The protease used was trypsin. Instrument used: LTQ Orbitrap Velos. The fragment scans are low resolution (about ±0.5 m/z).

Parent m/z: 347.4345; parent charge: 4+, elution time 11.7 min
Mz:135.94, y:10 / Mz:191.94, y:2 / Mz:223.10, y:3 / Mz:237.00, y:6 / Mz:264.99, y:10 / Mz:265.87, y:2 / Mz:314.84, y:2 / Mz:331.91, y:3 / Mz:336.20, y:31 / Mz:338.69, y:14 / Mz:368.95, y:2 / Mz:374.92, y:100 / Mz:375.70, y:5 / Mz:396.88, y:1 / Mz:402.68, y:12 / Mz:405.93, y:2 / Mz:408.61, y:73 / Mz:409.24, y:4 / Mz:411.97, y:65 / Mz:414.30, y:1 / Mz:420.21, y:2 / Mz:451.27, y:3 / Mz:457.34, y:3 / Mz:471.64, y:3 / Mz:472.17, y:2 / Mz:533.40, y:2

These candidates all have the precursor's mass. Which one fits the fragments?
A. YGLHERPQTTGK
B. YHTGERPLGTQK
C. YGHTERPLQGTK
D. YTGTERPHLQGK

The answer is D. b and y ions with a match: 4 for A, 2 for B, 2 for C and 9 for D.

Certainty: near certain, 98%
Explained peaks: 135.94: Imm-Y; 223.10: y4^2; 237.00: a2; 264.99: b2; 374.92: y10^3; 408.61: y11^3; 471.64: b8^2